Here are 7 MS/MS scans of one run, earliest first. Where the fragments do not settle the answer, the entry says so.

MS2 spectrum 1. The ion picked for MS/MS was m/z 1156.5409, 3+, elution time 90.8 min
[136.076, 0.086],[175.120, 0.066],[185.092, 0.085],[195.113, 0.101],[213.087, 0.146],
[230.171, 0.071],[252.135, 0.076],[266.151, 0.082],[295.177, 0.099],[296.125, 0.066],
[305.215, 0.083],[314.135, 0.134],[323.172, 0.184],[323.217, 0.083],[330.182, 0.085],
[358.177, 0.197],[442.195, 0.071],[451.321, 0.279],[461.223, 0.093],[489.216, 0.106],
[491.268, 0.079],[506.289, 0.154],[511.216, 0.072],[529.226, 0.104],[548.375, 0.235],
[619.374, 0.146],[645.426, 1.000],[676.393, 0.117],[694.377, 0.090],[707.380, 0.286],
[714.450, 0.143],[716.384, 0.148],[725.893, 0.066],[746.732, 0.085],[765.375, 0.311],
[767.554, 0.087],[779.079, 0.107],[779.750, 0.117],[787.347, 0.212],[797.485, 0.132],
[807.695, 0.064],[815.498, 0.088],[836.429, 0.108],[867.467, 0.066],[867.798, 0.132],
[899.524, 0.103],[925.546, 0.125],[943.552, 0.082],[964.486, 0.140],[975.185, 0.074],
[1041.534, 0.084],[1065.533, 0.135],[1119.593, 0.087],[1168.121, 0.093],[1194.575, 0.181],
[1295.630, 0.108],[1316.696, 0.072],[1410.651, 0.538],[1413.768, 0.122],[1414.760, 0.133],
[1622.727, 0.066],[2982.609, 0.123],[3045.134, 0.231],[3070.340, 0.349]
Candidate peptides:
1. (tmtpro)-GGSLGC(cam)QTETDPDTQSPPYMGATS(ph)PPK(tmtpro), 98%
Cleavages seen: 15 of 26
Protein match: Protein piccolo (Pclo, Q9QYX7)
Species: Mus musculus
Neutral mass: 3466.601 Da
Ion assignments: 136.076 Y immonium, 185.092 internal SP, 195.113 internal PP, 213.087 internal DP, 296.125 internal TDP-H2O, 305.215 intact tag, 314.135 internal TDP, 323.217 y3++, 358.177 internal PPY, 442.195 internal PDTQ, 451.321 y1, 489.216 internal PPYM, 506.289 b3, 529.226 internal PDTQS, 548.375 y2, 619.374 b4, 645.426 y3, 676.393 b5, 714.450 y4-H3PO4, 716.384 y11-H3PO4++, 765.375 y11++, 815.498 y5-H3PO4, 836.429 b6, 943.552 y7-H3PO4, 964.486 b7, 1041.534 y7, 1065.533 b8, 1194.575 b9, 1295.630 b10, 1410.651 b11, 1622.727 b13

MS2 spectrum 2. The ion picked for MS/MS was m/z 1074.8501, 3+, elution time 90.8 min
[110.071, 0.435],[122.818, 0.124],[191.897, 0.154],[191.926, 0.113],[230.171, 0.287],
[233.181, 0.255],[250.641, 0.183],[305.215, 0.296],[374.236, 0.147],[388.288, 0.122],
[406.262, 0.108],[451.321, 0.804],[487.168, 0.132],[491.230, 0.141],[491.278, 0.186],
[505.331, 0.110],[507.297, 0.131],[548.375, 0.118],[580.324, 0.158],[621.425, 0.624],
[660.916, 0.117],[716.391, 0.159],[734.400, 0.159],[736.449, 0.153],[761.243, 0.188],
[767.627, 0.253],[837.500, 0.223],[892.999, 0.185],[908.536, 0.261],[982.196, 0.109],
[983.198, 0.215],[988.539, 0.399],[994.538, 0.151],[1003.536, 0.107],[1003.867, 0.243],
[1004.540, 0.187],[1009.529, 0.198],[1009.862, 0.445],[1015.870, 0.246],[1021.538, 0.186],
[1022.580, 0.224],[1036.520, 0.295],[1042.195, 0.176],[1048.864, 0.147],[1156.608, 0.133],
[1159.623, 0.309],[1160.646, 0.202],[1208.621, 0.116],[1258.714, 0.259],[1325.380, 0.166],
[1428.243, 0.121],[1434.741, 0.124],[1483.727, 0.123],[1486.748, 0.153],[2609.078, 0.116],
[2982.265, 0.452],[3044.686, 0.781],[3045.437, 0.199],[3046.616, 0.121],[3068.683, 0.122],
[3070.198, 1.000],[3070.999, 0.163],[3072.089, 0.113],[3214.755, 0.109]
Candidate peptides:
1. (tmtpro)-S(ph)SSS(ph)VHLM(ox)EPQTTVVHNATDGIK(tmtpro), 25%
2. (tmtpro)-S(ph)S(ph)SSVHLM(ox)EPQTTVVHNATDGIK(tmtpro), 15%
3. (tmtpro)-S(ph)SS(ph)SVHLM(ox)EPQTTVVHNATDGIK(tmtpro), 15%
4. (tmtpro)-S(ph)SSSVHLM(ox)EPQT(ph)TVVHNATDGIK(tmtpro), 10%
Neutral mass: 3221.528 Da
Ion assignments, taking the likeliest candidate: 110.071 H immonium, 305.215 intact tag, 451.321 y1, 580.324 y8++, 621.425 y3, 736.449 y4, 837.500 y5, 892.999 y14++, 908.536 y6, 1022.580 y7, 1042.195 precursor-H3PO4+++, 1258.714 y9

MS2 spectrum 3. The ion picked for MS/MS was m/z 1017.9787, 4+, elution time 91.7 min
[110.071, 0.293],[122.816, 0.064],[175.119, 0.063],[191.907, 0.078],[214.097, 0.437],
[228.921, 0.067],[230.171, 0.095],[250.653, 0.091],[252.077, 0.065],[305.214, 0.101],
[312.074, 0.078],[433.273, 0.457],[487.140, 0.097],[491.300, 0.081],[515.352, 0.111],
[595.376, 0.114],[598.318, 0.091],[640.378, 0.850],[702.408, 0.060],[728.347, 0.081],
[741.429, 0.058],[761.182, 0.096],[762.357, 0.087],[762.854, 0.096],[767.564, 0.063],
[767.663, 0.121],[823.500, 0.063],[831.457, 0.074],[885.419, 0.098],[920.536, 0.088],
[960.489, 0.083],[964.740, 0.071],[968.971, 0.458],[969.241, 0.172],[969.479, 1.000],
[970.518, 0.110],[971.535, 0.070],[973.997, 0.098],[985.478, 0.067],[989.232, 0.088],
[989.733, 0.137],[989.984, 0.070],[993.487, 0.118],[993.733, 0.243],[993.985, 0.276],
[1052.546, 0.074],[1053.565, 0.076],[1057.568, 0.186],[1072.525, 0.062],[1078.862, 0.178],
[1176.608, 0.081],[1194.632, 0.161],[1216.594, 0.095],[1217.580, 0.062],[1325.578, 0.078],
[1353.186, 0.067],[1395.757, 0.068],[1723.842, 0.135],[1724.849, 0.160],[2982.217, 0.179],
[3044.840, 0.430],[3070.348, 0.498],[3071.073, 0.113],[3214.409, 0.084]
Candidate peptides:
1. (tmtpro)-QPTAEGS(ph)GSDTHSVESLTAQNLS(ph)LHSGTATPPLTGR, 30%
2. (tmtpro)-QPTAEGSGS(ph)DTHSVESLTAQNLS(ph)LHSGTATPPLTGR, 15%
3. (tmtpro)-QPTAEGSGSDTHS(ph)VESLTAQNLS(ph)LHSGTATPPLTGR, 10%
4. (tmtpro)-QPTAEGS(ph)GSDTHSVESLT(ph)AQNLSLHSGTATPPLTGR, 10%
Neutral mass: 4067.886 Da
Ion assignments, taking the likeliest candidate: 110.071 H immonium, 175.119 y1, 305.214 intact tag, 433.273 b1, 640.378 y6, 702.408 b4, 741.429 y7, 831.457 b5, 885.419 y25+++, 970.518 y10, 985.478 b17-H3PO4++, 993.487 precursor-H3PO4++++, 993.733 precursor-H3PO4++++ 13C, 993.985 precursor-H3PO4++++ 13C2, 1052.546 y21-H3PO4++, 1057.568 y11, 1176.608 y12-H2O, 1194.632 y12, 1216.594 b10-H3PO4

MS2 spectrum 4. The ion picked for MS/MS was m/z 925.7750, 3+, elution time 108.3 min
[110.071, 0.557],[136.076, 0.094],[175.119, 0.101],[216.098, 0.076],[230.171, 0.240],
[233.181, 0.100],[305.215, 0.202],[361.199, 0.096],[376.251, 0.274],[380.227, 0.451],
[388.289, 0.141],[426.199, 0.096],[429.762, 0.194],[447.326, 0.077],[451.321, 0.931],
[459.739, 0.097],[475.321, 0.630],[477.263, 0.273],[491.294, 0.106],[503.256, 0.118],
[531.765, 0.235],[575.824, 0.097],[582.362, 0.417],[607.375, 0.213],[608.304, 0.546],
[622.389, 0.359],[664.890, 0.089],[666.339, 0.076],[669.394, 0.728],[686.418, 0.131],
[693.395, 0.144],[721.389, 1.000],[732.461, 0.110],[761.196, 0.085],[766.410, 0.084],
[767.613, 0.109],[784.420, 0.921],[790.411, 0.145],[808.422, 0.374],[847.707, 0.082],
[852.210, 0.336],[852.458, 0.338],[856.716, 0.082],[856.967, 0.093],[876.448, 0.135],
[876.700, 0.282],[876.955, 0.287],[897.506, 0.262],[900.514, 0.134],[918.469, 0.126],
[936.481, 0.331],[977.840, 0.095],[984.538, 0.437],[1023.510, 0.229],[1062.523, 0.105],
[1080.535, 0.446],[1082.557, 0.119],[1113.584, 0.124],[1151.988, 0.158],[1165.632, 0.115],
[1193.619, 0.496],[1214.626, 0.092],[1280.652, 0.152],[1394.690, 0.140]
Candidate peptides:
1. (tmtpro)-GDMISQSGLSNS(ph)TESLDSMK(tmtpro), 90%
2. (tmtpro)-GDMISQSGLSNST(ph)ESLDSMK(tmtpro), 5%
Cleavages seen: 18 of 19
Protein match: Disks large-associated protein 1 (Dlgap1, Q9D415)
Species: Mus musculus
Neutral mass: 2774.303 Da
Ion assignments, taking the likeliest candidate: 216.098 internal SQ, 305.215 intact tag, 451.321 y1, 477.263 b2, 582.362 y2, 608.304 b3, 669.394 y3, 693.395 a4, 721.389 b4, 766.410 y4-H2O, 784.420 y4, 790.411 b5-H2O, 808.422 b5, 897.506 y5, 918.469 b6-H2O, 936.481 b6, 984.538 y6, 1023.510 b7, 1062.523 b8-H2O, 1080.535 b8, 1113.584 y7, 1193.619 b9, 1214.626 y8, 1280.652 b10, 1394.690 b11

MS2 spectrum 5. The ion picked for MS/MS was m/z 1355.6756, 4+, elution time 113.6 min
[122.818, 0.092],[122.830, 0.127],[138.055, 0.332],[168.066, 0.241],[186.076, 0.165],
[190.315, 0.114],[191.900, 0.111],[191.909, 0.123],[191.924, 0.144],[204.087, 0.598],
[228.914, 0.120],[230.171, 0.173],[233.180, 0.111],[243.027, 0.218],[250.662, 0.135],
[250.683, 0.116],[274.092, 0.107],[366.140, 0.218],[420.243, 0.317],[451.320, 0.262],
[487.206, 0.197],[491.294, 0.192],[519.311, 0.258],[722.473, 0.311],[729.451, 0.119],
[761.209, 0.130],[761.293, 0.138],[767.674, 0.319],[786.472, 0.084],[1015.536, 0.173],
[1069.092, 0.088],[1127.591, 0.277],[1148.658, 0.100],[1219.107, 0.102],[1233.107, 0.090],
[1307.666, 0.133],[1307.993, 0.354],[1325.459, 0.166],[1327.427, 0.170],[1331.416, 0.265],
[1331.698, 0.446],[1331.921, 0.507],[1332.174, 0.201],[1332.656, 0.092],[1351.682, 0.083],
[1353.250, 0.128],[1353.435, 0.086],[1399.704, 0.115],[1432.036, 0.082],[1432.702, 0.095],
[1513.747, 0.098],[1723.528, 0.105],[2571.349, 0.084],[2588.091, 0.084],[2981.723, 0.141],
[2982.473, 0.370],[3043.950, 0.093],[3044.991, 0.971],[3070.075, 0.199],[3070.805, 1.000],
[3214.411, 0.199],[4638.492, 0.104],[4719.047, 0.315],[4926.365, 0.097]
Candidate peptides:
1. (tmtpro)-DVPLGPEDPK(tmtpro)EEDGSFDY(ph)SDEDNK(tmtpro)PLQGSQTSLDGTIK(tmtpro), 25%
2. (tmtpro)-DVPLGPEDPK(tmtpro)EEDGSFDYSDEDNK(tmtpro)PLQGSQTS(ph)LDGTIK(tmtpro), 10%
3. (tmtpro)-DVPLGPEDPK(tmtpro)EEDGSFDYS(ph)DEDNK(tmtpro)PLQGSQTSLDGTIK(tmtpro), 5%
4. (tmtpro)-DVPLGPEDPK(tmtpro)EEDGSFDYSDEDNK(tmtpro)PLQGSQT(ph)SLDGTIK(tmtpro), 5%
Neutral mass: 5418.673 Da
Ion assignments, taking the likeliest candidate: 420.243 b1, 451.320 y1, 519.311 b2, 722.473 y4, 729.451 b4, 786.472 b5, 1015.536 b13++, 1127.591 b8

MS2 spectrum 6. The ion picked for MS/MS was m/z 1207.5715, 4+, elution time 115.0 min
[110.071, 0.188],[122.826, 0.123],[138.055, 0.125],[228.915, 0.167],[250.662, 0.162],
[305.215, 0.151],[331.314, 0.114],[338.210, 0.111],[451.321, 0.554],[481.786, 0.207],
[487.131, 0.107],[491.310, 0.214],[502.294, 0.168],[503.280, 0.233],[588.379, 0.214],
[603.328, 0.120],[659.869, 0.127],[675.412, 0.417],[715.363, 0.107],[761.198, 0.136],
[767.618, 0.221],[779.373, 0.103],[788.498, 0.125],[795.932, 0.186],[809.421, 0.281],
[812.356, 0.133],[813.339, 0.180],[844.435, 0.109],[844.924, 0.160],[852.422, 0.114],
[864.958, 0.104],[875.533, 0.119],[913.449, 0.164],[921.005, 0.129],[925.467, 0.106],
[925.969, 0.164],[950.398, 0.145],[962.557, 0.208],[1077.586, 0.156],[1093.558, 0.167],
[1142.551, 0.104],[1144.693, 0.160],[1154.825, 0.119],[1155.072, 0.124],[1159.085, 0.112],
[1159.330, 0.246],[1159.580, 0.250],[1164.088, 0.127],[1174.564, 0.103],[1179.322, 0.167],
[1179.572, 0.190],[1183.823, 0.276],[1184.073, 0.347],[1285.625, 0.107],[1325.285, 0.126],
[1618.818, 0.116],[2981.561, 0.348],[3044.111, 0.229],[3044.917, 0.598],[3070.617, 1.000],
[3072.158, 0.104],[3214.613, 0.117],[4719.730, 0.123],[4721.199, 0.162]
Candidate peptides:
1. (tmtpro)-QSPDHPTLGAS(ph)VLHITENGPTEVDYS(ph)PSDIQDSSLSHK(tmtpro), 40%
2. (tmtpro)-QSPDHPT(ph)LGASVLHITENGPTEVDYS(ph)PSDIQDSSLSHK(tmtpro), 25%
3. (tmtpro)-QSPDHPTLGASVLHITENGPT(ph)EVDYS(ph)PSDIQDSSLSHK(tmtpro), 10%
4. (tmtpro)-QSPDHPTLGASVLHIT(ph)ENGPTEVDYS(ph)PSDIQDSSLSHK(tmtpro), 5%
Neutral mass: 4826.257 Da
Ion assignments, taking the likeliest candidate: 110.071 H immonium, 305.215 intact tag, 338.210 y3++, 451.321 y1, 481.786 y6++, 502.294 b2-H2O, 503.280 b2-NH3, 588.379 y2, 603.328 y8++, 659.869 y9++, 675.412 y3, 715.363 b4-NH3, 779.373 b12-NH3++, 788.498 y4, 809.421 y12++, 852.422 b5-NH3, 875.533 y5, 925.467 y14-H3PO4++, 925.969 y14-H3PO4++ 13C, 962.557 y6, 1077.586 y7

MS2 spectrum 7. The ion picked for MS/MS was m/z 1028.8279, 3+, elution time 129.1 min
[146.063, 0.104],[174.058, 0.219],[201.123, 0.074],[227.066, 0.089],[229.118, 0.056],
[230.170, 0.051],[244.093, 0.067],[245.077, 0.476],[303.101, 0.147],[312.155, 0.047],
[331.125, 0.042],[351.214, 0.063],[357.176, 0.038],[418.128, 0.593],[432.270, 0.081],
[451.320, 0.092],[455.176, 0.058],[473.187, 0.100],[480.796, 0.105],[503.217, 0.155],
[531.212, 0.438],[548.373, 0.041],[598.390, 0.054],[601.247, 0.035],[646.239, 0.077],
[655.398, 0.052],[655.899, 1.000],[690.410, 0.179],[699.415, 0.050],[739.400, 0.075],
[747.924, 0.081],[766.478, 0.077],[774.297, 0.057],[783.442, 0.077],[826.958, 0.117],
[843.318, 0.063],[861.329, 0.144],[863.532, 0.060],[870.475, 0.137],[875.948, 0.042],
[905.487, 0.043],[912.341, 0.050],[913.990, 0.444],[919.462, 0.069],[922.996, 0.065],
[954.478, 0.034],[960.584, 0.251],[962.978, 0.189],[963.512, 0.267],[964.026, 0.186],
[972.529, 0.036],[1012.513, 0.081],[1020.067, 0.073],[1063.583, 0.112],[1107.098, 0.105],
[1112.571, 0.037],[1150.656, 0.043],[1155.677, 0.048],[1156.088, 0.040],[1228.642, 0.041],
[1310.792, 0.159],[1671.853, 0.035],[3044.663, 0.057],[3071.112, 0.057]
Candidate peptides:
1. (ac)-MEDIDQSSLVSSSADS(ph)PPRPPPAFK(tmtpro), 99%
Cleavages seen: 18 of 24
Protein match: Reticulon-4 (Rtn4, Q99P72)
Species: Mus musculus
Neutral mass: 3083.462 Da
Ion assignments: 146.063 a1, 174.058 b1, 201.123 internal SL, 227.066 internal ED-H2O, 229.118 internal DI, 244.093 internal DQ, 245.077 internal ED, 303.101 b2, 331.125 internal DQS, 351.214 internal PPR, 357.176 internal IDQ, 418.128 b3, 432.270 y5++, 451.320 y1, 473.187 internal EDID, 480.796 y6++, 503.217 a4, 531.212 b4, 598.390 y2, 646.239 b5, 655.899 y9++, 690.410 y10-H3PO4++, 739.400 y10++, 747.924 y11-H3PO4++, 766.478 y4, 774.297 b6, 783.442 y12-H3PO4++, 826.958 y13-H3PO4++, 843.318 b7-H2O, 861.329 b7, 863.532 y5, 870.475 y14-H3PO4++, 875.948 y13++, 913.990 y15-H3PO4++, 919.462 y14++, 960.584 y6, 962.978 y15++, 1012.513 y16++, 1020.067 y17-H3PO4++, 1063.583 y18-H3PO4++, 1107.098 y19-H3PO4++, 1112.571 y18++, 1156.088 y19++, 1228.642 y21-H3PO4++, 1310.792 y9

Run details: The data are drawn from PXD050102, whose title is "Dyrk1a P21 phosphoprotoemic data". In terms of species, the sample is from Mus musculus. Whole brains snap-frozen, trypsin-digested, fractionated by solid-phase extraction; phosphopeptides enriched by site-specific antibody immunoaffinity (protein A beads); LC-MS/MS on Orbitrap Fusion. Conditions of this sample: material: whole brain; time: postnatal day 21; extract: phosphopeptide immunoaffinity enrichment. Proteolytic enzyme: trypsin. Instrument used: Orbitrap Fusion. Fragmentation used: HCD.